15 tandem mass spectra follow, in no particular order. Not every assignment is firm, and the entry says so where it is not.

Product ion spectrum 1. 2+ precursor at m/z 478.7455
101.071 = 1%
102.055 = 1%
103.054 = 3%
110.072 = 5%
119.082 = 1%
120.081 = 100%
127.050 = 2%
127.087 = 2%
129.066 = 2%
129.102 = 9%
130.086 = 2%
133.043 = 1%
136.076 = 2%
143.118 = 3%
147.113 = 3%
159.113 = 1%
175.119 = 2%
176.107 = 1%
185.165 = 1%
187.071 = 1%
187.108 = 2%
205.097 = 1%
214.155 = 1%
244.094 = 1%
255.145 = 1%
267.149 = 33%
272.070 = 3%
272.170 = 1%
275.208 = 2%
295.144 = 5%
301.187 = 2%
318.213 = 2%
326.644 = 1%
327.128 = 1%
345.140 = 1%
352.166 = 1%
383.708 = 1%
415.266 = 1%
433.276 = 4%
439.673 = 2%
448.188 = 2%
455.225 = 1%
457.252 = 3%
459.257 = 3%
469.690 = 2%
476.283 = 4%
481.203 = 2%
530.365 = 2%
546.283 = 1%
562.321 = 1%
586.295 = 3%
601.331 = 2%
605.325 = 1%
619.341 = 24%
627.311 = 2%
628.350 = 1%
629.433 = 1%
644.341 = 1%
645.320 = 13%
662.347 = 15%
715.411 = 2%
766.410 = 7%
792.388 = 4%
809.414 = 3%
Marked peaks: 147.113: y1 +K | 318.213: y2 +K[+43.0058] | 476.283: y4 +GT | 605.325: y5 +E | 662.347: y6 +G | 809.414: y7 +F | 295.144: b2 +FF | 352.166: b3 +G | 481.203: b4 +E | 129.102: y1-H2O | 130.086: y1-NH3 | 301.187: y2-NH3 | 459.257: y4-NH3 | 644.341: y6-H2O | 645.320: y6-NH3 | 792.388: y7-NH3 | 267.149: a2 | 187.071: GE internal | 205.097: FG internal | 244.094: GEG internal | 345.140: GEGT internal | 102.055: imm. E | 120.081: imm. F
Proposed sequence: FFGEGTK[+43.0058]K
ID confidence: very likely, 90%
Mass error: +0.1 ppm

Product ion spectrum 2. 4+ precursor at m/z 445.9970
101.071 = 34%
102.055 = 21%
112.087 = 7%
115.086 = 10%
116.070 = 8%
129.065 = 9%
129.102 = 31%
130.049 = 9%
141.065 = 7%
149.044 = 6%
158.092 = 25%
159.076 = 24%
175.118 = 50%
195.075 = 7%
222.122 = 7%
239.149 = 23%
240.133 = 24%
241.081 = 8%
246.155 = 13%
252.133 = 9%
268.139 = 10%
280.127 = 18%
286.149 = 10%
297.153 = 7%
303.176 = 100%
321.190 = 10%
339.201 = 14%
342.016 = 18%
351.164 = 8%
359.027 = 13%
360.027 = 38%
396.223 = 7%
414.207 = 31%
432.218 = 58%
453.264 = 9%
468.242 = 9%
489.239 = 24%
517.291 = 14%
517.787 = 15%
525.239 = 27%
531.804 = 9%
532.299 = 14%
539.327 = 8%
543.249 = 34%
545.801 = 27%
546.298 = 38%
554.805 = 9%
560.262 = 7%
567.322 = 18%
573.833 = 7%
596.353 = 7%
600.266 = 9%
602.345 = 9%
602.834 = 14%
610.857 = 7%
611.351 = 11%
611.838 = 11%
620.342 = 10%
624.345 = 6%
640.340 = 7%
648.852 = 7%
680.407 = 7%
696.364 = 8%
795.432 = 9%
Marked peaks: 175.118: y1 +R | 246.155: y2 +A | 303.176: y3 +G | 432.218: y4 +E | 648.852: y11^2 | 554.805: b9^2 | 611.351: b10^2 +L | 158.092: y1-NH3 | 286.149: y3-NH3 | 414.207: y4-H2O | 543.249: y5-NH3 | 640.340: y11-NH3^2 | 239.149: b2-H2O | 240.133: b2-NH3 | 339.201: b3-NH3 | 468.242: b4-NH3 | 453.264: b8-NH3^2 | 545.801: b9-H2O^2 | 546.298: b9-NH3^2 | 602.345: b10-H2O^2 | 602.834: b10-NH3^2 | 101.071: a1 | 129.065: GA internal | 624.345: PLRAE[+57.0215] internal | 102.055: imm. E | 112.087: imm. R-NH3
Proposed sequence: QKVEPLRAE[+57.0215]LQEGAR
ID confidence: toss-up, 60%
Close rivals: QKVE[+57.0215]PLRAELQEGAR (long shot, 5%)

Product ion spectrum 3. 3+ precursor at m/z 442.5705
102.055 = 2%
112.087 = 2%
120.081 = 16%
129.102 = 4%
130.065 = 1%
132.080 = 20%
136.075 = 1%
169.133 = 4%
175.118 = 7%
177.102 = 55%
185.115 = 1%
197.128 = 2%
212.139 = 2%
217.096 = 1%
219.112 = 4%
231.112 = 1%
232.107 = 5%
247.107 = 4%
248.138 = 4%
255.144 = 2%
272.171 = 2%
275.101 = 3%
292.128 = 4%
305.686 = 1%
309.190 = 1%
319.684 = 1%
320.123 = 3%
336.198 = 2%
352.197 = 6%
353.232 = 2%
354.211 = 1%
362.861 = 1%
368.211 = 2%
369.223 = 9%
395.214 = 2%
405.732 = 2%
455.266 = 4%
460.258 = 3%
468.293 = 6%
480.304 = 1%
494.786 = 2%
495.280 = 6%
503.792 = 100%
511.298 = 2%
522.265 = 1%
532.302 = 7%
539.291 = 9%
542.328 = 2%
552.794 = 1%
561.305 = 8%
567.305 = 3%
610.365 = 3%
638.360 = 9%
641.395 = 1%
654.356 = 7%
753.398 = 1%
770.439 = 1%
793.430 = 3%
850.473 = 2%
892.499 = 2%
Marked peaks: 175.118: y1 +R | 272.171: y2 +P | 369.223: y3 +P | 185.115: y3^2 | 468.293: y4 +V | 654.356: y6 +GE | 405.732: y7^2 +R | 455.266: y8^2 +V | 503.792: y9^2 +P | 336.198: y9^3 | 561.305: y10^2 +D | 320.123: b2 +[+57.0215]-FD | 255.144: y2-NH3 | 352.197: y3-NH3 | 793.430: y7-NH3 | 892.499: y8-NH3 | 494.786: y9-H2O^2 | 495.280: y9-NH3^2 | 552.794: y10-NH3^2 | 177.102: a1 | 292.128: a2 | 169.133: PV-CO internal | 197.128: PV internal | 539.291: PVRGE internal | 638.360: PVRGEV internal | 102.055: imm. E | 112.087: imm. R-NH3 | 120.081: imm. F
Proposed sequence: [+57.0215]-FDPVRGEVPPR
ID confidence: likely, 75%

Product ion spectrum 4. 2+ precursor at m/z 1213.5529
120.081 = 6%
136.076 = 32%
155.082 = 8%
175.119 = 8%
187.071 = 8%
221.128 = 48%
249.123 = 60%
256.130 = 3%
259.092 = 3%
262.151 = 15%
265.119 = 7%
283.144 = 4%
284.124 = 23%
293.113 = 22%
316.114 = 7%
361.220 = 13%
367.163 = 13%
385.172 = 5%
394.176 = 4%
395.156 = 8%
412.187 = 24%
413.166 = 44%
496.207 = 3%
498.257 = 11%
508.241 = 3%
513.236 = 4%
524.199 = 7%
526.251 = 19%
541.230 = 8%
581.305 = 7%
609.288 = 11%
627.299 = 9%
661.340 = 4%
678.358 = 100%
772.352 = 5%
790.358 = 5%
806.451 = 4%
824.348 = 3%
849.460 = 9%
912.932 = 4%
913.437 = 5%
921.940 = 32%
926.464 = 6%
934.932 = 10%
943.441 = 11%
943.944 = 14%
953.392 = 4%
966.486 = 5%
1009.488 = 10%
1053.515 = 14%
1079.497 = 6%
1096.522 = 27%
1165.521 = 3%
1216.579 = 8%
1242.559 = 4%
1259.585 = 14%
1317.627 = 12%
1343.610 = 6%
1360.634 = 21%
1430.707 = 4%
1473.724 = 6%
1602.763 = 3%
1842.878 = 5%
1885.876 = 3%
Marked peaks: 175.119: y1 +R | 262.151: y2 +S | 361.220: y3 +V | 581.305: y5 +GY | 678.358: y6 +P | 849.460: y7 +K[+43.0058] | 1009.488: y8 +C[+57.0215] | 1096.522: y9 +S | 1259.585: y10 +Y | 1360.634: y11 +T | 1473.724: y12 +I | 1602.763: y13 +E | 1885.876: y16 +PGE | 943.441: y16^2 | 249.123: b2 +TF | 412.187: b3 +Y | 541.230: b4 +E | 824.348: b7 +PGE | 953.392: b8 +E | 1079.497: y9-NH3 | 1242.559: y10-NH3 | 1343.610: y11-NH3 | 934.932: y16-NH3^2 | 394.176: b3-H2O | 221.128: a2 | 513.236: a4 | 155.082: PG internal | 187.071: GE internal | 259.092: EE internal | 265.119: TY internal | 284.124: EPG internal | 293.113: YE internal | 316.114: GEE internal | 413.166: EPGE internal | 526.251: PGEEI internal | 627.299: PGEEIT internal | 120.081: imm. F | 136.076: imm. Y | 943.944: y16^2 M+1
Proposed sequence: TFYEPGEEITYSC[+57.0215]K[+43.0058]PGYVSR
ID confidence: very likely, 85%
Mass error: +0.7 ppm

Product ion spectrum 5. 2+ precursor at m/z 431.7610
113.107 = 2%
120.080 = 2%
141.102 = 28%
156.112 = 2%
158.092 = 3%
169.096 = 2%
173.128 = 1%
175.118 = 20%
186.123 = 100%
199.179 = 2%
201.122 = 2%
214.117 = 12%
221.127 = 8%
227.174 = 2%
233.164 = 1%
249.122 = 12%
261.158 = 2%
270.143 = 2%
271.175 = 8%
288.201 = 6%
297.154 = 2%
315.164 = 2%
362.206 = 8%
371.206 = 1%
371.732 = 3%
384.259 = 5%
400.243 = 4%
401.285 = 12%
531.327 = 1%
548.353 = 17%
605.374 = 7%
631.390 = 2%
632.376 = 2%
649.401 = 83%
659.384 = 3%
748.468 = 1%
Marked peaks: 175.118: y1 +R | 288.201: y2 +L | 401.285: y3 +L | 548.353: y4 +F | 649.401: y5 +T | 748.468: y6 +V | 214.117: b2 +[+57.0215]-GV | 315.164: b3 +T | 158.092: y1-NH3 | 271.175: y2-NH3 | 384.259: y3-NH3 | 531.327: y4-NH3 | 631.390: y5-H2O | 632.376: y5-NH3 | 297.154: b3-H2O | 186.123: a2 | 173.128: VT-CO internal | 199.179: LL-CO internal | 201.122: VT internal | 221.127: TF-CO internal | 227.174: LL internal | 233.164: FL-CO internal | 249.122: TF internal | 261.158: FL internal | 362.206: TFL internal | 120.080: imm. F
Proposed sequence: [+57.0215]-GVTFLLR
ID confidence: very likely, 85%
Mass error: +0.2 ppm

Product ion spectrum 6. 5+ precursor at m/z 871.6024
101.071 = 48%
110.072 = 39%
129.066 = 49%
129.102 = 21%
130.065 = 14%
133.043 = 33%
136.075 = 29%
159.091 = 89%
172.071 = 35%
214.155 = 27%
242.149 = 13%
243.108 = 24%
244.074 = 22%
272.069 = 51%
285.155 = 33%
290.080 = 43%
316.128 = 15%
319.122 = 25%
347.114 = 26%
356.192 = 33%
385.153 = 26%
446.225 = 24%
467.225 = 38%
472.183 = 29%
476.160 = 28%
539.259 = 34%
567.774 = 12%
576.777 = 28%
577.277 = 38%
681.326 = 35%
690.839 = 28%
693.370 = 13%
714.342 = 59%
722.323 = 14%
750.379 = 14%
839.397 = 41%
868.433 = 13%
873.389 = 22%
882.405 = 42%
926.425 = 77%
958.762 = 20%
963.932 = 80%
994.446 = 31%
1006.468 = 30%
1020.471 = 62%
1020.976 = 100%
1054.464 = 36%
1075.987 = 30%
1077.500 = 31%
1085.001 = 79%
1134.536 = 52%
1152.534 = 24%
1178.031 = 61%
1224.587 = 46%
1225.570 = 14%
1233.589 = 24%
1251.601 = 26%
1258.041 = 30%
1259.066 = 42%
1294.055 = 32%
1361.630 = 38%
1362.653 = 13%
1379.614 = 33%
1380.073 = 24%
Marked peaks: none
Proposed sequence: no confident match

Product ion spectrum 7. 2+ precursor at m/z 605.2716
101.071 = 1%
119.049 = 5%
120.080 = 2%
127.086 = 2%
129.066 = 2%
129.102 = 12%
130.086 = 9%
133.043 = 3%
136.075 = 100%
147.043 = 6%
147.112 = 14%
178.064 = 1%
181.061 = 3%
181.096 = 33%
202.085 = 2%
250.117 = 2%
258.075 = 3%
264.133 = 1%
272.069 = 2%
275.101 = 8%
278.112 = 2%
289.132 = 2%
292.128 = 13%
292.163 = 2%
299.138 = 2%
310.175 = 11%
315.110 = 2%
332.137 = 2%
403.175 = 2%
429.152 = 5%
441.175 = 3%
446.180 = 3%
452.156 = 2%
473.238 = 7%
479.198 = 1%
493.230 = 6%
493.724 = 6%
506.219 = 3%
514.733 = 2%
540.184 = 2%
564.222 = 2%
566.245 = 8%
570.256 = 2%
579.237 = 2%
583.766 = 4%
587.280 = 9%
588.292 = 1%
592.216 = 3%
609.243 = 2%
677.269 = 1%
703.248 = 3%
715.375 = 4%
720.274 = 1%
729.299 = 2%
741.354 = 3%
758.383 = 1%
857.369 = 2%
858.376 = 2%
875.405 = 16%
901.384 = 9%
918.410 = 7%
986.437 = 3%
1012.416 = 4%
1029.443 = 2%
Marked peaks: 147.112: y1 +K | 310.175: y2 +Y | 473.238: y3 +Y | 587.280: y4 +N | 758.383: y5 +K[+43.0058] | 918.410: y6 +C[+57.0215] | 292.128: b2 +YQ | 452.156: b3 +C[+57.0215] | 129.102: y1-H2O | 130.086: y1-NH3 | 292.163: y2-H2O | 570.256: y4-NH3 | 741.354: y5-NH3 | 901.384: y6-NH3 | 1029.443: y7-NH3 | 275.101: b2-NH3 | 720.274: b5-NH3 | 264.133: a2 | 250.117: NY-CO internal | 278.112: NY internal | 332.137: C[+57.0215]K[+43.0058] internal | 441.175: NYY internal | 446.180: C[+57.0215]K[+43.0058]N internal | 609.243: C[+57.0215]K[+43.0058]NY internal | 101.071: imm. Q | 133.043: imm. C(cam) | 136.075: imm. Y
Proposed sequence: YQC[+57.0215]K[+43.0058]NYYK
ID confidence: very likely, 90%
Mass error: +0.2 ppm

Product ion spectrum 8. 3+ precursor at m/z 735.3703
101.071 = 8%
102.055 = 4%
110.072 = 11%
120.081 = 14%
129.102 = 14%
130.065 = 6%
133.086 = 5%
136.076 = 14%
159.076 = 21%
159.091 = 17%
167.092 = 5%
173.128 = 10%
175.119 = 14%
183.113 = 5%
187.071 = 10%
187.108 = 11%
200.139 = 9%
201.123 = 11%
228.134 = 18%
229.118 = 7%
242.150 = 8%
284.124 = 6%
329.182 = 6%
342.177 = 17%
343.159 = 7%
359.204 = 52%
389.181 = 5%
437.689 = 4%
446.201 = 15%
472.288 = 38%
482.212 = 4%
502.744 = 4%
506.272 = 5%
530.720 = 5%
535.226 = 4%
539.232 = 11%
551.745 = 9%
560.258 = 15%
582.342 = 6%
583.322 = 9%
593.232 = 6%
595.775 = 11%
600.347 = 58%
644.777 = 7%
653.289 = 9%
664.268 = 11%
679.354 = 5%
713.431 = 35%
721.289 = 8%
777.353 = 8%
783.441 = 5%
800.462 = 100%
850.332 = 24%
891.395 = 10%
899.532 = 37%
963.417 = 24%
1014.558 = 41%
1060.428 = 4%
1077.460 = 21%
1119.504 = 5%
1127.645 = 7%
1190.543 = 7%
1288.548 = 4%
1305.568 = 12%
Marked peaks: 175.119: y1 +R | 359.204: y3 +PS | 472.288: y4 +L | 600.347: y5 +Q | 713.431: y6 +L | 800.462: y7 +S | 899.532: y8 +V | 1014.558: y9 +D | 1127.645: y10 +L | 187.071: b2 +DA | 284.124: b3 +P | 593.232: b5 +DH[+57.0215] | 721.289: b6 +Q | 850.332: b7 +E | 963.417: b8 +L | 482.212: b8^2 | 1077.460: b9 +N | 539.232: b9^2 | 1190.543: b10 +L | 595.775: b10^2 | 1305.568: b11 +D | 653.289: b11^2 | 342.177: y3-NH3 | 228.134: y4-NH3^2 | 582.342: y5-H2O | 583.322: y5-NH3 | 783.441: y7-NH3 | 1060.428: b9-NH3 | 530.720: b9-NH3^2 | 1288.548: b11-NH3 | 644.777: b11-NH3^2 | 159.076: a2 | 173.128: SL-CO internal | 183.113: SL-H2O internal | 187.108: VS internal | 201.123: SL internal | 229.118: LD internal | 242.150: LQ internal | 329.182: SLQ internal | 343.159: NLD internal | 535.226: PDH[+57.0215]Q internal | 664.268: PDH[+57.0215]QE internal | 777.353: PDH[+57.0215]QEL internal | 101.071: imm. Q | 102.055: imm. E | 110.072: imm. H
Proposed sequence: DAPDH[+57.0215]QELNLDVSLQLPSR
ID confidence: toss-up, 55%
Close rivals: DAPD[+57.0215]HQELNLDVSLQLPSR (long shot, 20%)

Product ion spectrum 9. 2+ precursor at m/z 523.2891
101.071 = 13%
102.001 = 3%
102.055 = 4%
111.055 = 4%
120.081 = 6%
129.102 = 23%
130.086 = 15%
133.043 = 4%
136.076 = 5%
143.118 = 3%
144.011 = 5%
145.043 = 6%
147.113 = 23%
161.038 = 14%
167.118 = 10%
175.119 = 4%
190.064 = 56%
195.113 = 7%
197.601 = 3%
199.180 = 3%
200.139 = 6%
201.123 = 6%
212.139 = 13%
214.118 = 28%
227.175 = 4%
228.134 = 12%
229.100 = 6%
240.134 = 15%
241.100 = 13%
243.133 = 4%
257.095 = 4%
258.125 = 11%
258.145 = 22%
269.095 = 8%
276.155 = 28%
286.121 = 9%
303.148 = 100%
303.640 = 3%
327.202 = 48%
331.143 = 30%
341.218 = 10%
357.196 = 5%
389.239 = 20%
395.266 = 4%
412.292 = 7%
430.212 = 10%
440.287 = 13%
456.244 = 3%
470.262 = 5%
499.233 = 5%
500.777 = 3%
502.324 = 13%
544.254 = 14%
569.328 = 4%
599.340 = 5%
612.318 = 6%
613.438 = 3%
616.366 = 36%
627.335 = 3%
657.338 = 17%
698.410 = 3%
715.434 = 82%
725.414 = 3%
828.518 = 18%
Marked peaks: 147.113: y1 +K | 276.155: y2 +E | 389.239: y3 +I | 502.324: y4 +L | 616.366: y5 +N | 715.434: y6 +V | 828.518: y7 +L | 331.143: b2 +[+57.0215]-C[+57.0215]L | 430.212: b3 +V | 544.254: b4 +N | 657.338: b5 +L | 129.102: y1-H2O | 130.086: y1-NH3 | 258.145: y2-H2O | 599.340: y5-NH3 | 698.410: y6-NH3 | 190.064: a1 | 303.148: a2 | 199.180: LI-CO internal | 200.139: NL-CO internal | 214.118: VN internal | 227.175: LI internal | 228.134: NL internal | 243.133: IE internal | 327.202: LVN internal | 341.218: NLI internal | 440.287: LVNL internal | 470.262: NLIE internal | 102.055: imm. E | 133.043: imm. C(cam)
Proposed sequence: [+57.0215]-C[+57.0215]LVNLIEK
ID confidence: likely, 75%

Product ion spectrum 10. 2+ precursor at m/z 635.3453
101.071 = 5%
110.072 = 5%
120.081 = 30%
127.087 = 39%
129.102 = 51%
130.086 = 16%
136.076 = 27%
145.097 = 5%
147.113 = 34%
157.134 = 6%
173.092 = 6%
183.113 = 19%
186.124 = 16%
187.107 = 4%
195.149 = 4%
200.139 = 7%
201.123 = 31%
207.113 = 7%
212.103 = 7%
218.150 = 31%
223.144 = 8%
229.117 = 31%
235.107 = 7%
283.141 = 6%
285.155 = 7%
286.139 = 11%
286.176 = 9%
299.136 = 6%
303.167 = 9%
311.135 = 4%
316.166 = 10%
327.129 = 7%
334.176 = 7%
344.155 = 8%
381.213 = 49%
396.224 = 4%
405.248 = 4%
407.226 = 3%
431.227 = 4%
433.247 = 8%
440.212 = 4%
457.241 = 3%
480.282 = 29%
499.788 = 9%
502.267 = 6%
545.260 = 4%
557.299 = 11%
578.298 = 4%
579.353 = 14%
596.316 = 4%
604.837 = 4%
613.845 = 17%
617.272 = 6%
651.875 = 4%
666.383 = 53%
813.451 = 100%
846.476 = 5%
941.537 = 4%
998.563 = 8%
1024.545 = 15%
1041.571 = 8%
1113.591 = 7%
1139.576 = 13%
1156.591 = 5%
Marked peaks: 147.113: y1 +K | 218.150: y2 +A | 381.213: y3 +Y | 480.282: y4 +V | 579.353: y5 +V | 666.383: y6 +S | 813.451: y7 +F | 407.226: y7^2 | 1041.571: y9 +GK[+43.0058] | 1156.591: y10 +D | 229.117: b2 +LD | 286.139: b3 +G | 457.241: b4 +K[+43.0058] | 129.102: y1-H2O | 130.086: y1-NH3 | 200.139: y2-H2O | 1024.545: y9-NH3 | 1139.576: y10-NH3 | 440.212: b4-NH3 | 201.123: a2 | 187.107: SV internal | 207.113: FS-CO internal | 235.107: FS internal | 286.176: SVV internal | 316.166: FSV-H2O internal | 334.176: FSV internal | 344.155: DGK[+43.0058] internal | 433.247: FSVV internal | 120.081: imm. F | 136.076: imm. Y
Proposed sequence: LDGK[+43.0058]FSVVYAK
ID confidence: toss-up, 45%
Close rivals: [+43.0058]-LDGKFSVVYAK (toss-up, 45%)

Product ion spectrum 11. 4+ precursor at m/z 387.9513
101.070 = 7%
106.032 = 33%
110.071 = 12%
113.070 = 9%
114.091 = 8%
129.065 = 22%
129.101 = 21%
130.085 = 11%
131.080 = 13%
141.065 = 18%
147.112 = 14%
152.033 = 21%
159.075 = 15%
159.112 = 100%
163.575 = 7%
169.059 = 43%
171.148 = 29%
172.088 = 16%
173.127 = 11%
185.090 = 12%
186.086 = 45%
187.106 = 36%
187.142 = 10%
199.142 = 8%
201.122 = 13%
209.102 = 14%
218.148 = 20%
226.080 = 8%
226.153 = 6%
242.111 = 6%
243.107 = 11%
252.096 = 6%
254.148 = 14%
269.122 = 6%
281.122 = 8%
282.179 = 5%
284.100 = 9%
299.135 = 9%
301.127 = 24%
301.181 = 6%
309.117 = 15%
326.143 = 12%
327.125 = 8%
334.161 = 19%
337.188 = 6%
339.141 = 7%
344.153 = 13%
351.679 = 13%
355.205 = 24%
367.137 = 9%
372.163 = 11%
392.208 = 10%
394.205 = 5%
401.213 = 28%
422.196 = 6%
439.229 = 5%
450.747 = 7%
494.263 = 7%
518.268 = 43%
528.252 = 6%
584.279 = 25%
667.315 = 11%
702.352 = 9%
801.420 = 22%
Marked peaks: none
Proposed sequence: not identified

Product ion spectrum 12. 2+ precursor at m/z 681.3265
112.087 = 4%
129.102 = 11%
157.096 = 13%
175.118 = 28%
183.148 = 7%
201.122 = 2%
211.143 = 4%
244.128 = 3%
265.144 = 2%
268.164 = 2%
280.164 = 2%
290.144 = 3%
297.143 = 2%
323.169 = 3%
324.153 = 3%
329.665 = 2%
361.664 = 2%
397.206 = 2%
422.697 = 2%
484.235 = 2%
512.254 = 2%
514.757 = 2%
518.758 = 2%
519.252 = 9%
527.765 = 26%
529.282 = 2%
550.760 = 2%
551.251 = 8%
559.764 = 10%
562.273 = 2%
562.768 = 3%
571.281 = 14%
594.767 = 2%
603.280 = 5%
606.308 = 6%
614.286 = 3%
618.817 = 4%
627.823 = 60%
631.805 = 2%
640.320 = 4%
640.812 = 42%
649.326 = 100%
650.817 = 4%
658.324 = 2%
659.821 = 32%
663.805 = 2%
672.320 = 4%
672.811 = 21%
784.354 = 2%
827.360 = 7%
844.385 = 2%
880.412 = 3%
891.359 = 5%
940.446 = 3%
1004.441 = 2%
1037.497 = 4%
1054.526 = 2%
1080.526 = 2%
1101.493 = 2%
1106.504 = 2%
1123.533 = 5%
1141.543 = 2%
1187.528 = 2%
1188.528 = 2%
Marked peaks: 175.118: y1 +R | 290.144: y2 +D | 361.664: y5^2 +EM[+15.9949]R | 559.764: y9^2 | 603.280: y10^2 +S | 157.096: b1 +[+43.0058]-L | 244.128: b2 +S | 640.320: b6 | 1187.528: b10 | 529.282: y4-CH4SO | 658.324: y5-CH4SO | 329.665: y5-CH4SO^2 | 844.385: y7-CH4SO | 891.359: y7-NH3 | 1004.441: y8-NH3 | 1054.526: y9-CH4SO | 1101.493: y9-NH3 | 527.765: y9-CH4SO^2 | 550.760: y9-H2O^2 | 551.251: y9-NH3^2 | 1188.528: y10-NH3 | 571.281: y10-CH4SO^2 | 594.767: y10-NH3^2 | 323.169: b3-H2O | 1123.533: b10-CH4SO | 129.102: a1 | 649.326: p-CH4SO^2 | 672.320: p-H2O^2 | 672.811: p-NH3^2 | 268.164: PLG internal | 397.206: PLGE internal | 112.087: imm. R-NH3
Proposed sequence: [+43.0058]-LSPLGEEM[+15.9949]RDR
ID confidence: very likely, 90%
Mass error: -1.5 ppm

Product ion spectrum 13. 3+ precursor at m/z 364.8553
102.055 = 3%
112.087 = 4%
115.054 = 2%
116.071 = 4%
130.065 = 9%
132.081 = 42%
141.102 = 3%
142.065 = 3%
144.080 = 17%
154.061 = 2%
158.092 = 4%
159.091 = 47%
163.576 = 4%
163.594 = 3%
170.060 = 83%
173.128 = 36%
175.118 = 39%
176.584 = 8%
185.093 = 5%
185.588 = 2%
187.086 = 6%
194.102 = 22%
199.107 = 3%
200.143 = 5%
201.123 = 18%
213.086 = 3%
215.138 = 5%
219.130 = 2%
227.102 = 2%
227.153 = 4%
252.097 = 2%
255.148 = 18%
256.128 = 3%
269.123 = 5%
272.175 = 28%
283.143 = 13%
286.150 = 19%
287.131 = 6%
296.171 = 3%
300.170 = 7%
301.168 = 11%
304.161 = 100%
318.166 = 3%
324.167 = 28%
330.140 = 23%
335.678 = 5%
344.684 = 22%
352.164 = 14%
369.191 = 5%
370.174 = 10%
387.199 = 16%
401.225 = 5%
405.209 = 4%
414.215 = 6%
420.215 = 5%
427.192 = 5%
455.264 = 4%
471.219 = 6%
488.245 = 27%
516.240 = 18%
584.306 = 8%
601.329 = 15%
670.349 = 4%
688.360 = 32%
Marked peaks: none
Proposed sequence: no reliable match

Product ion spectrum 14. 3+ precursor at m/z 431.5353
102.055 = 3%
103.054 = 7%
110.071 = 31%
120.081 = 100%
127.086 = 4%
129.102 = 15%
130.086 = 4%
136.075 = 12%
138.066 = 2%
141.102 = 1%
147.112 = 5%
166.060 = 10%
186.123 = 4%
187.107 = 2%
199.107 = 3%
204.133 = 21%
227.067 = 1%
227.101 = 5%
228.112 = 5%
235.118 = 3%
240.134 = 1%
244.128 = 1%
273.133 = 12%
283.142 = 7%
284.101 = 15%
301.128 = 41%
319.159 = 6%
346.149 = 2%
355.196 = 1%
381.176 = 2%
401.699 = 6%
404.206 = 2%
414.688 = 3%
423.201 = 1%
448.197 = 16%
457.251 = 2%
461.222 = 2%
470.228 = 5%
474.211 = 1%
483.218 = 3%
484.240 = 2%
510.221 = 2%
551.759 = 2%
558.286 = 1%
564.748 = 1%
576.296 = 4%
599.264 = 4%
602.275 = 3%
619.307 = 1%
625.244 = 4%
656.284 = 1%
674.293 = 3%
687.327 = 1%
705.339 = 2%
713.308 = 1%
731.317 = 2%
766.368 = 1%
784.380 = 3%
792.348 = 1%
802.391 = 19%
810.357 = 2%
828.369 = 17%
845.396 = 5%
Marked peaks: none
Proposed sequence: not identified

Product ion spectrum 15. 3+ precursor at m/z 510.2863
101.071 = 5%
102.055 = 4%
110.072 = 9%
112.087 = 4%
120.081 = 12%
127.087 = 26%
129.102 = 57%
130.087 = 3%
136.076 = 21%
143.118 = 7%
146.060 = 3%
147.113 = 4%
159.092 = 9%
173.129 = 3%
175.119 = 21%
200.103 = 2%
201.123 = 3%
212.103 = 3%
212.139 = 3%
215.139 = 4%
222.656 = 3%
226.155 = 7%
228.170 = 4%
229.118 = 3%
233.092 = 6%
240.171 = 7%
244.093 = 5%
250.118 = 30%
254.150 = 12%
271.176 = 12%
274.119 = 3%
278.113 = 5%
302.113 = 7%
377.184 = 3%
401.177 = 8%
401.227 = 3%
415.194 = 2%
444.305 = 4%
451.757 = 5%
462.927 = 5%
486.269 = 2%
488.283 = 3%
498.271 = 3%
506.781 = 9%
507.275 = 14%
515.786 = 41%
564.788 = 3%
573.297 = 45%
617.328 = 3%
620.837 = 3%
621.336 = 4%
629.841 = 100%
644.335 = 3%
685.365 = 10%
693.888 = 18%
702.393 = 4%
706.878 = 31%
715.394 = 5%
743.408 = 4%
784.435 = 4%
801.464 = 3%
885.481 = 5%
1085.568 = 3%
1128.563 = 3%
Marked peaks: 175.119: y1 +R | 444.305: y3 +LR | 222.656: y3^2 | 702.393: y5 +EE | 801.464: y6 +V | 451.757: y7^2 +T | 515.786: y8^2 +Q | 573.297: y9^2 +D | 629.841: y10^2 +I | 715.394: y11^2 +K[+43.0058] | 271.176: b2 +VK[+43.0058] | 685.365: y5-NH3 | 784.435: y6-NH3 | 885.481: y7-NH3 | 506.781: y8-H2O^2 | 507.275: y8-NH3^2 | 1128.563: y9-NH3 | 564.788: y9-NH3^2 | 620.837: y10-H2O^2 | 706.878: y11-NH3^2 | 254.150: b2-NH3 | 127.087: b2-H2O^2 | 173.129: TV-CO internal | 201.123: TV internal | 229.118: ID internal | 244.093: DQ internal | 101.071: imm. Q | 102.055: imm. E | 112.087: imm. R-NH3 | 621.336: y10-H2O^2 M+1
Proposed sequence: VK[+43.0058]IDQTVEELRR
ID confidence: likely, 65%
Close rivals: [+43.0058]-VKIDQTVEELRR (long shot, 25%)

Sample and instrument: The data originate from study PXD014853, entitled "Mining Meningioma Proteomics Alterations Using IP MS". Sample source (organism): Homo sapiens. Sample conditions: material: brain tumor tissue lysate; treatment: immunoprecipitation with anti-ANXA2 antibody; extract: ANXA2 immunoprecipitate, SDS-PAGE separated. Enzyme used for proteolysis: trypsin. Spectra were acquired by HCD fragmentation; the instrument was Q Exactive.